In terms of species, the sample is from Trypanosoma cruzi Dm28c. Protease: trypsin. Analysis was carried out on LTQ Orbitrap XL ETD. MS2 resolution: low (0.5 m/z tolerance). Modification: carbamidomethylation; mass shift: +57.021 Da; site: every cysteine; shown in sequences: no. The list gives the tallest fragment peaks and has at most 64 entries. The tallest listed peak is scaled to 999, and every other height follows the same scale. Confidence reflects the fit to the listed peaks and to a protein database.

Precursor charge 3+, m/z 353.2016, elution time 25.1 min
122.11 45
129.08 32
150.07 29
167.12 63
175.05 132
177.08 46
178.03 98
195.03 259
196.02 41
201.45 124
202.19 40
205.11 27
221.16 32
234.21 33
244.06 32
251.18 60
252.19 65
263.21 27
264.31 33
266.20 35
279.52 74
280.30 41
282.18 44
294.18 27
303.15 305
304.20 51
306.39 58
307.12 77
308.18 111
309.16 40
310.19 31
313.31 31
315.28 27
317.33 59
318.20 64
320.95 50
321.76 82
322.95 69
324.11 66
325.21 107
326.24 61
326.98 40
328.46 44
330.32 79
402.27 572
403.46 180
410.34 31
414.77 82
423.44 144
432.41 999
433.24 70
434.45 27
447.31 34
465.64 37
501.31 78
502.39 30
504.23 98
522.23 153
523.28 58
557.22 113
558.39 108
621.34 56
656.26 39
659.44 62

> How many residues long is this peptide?
The peptide has 10 residues.

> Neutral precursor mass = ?
1056.583 Da, i.e. (m/z − 1.00728) × 3.

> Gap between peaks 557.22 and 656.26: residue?
The separation is 99.04, consistent with valine (V) at residue mass 99.07.

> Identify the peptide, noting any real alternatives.
GHGFTGVVKR 99%

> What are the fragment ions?
175.05: y(1)
177.08: b(2)-H2O
178.03: b(2)-NH3
195.03: b(2)
303.15: y(2)
402.27: y(3)
403.46: y(3) isotope
423.44: y(8)-H2O++
432.41: y(8)++
501.31: y(4)
502.39: y(4) isotope
557.22: b(6)
656.26: b(7)
659.44: y(6)